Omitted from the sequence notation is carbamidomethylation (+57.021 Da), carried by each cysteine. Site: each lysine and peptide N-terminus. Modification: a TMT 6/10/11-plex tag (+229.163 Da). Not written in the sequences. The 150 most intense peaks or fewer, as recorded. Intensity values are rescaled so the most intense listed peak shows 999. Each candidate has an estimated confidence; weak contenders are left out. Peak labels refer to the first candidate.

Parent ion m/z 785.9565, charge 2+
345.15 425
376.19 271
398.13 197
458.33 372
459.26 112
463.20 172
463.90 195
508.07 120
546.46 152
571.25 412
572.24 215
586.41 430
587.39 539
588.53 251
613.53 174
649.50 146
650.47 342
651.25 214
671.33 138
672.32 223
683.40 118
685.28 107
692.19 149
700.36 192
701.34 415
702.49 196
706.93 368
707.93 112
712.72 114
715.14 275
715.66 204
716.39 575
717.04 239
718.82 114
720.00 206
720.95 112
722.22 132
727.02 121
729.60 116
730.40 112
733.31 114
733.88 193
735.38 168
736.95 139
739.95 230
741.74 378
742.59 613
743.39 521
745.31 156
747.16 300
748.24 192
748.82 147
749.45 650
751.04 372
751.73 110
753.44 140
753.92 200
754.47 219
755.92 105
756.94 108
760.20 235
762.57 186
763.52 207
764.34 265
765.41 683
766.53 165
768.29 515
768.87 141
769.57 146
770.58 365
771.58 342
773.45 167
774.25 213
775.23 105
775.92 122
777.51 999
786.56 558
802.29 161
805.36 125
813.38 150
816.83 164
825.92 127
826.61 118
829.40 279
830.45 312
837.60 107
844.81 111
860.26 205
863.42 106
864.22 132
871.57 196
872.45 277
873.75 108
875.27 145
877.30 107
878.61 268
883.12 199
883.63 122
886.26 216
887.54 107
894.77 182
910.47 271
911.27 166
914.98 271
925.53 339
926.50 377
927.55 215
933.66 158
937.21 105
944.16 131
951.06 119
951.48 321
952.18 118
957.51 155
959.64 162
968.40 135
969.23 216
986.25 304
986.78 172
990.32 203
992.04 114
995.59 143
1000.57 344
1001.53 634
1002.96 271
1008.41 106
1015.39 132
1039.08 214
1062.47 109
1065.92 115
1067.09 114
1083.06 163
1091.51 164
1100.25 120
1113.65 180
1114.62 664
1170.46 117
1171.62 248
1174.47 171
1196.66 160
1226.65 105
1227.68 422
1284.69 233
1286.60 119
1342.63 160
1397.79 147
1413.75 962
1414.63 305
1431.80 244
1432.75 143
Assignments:
742.59: y7+
345.15: b1+
571.25: b3+ or y5+
458.33: y4+ or b2+
1000.57: y9+
829.40: b5+
871.57: y8+
700.36: b4+
1113.65: y10+ or b8+
1226.65: y11+
Match: DLIEEGNLGLIR (0.60)
Neutral mass: 1569.898 Da

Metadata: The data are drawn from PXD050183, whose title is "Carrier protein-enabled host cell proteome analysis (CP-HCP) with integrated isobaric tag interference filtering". Organism: Escherichia coli. Recorded for this sample: strain: DH5-alpha; material: cell lysate digest; medium: LB broth. Enzymatic digestion was performed using trypsin. The spectra come from Orbitrap Fusion, and fragmentation was by CID. Fragment masses are of low resolution, good to about 0.5 m/z.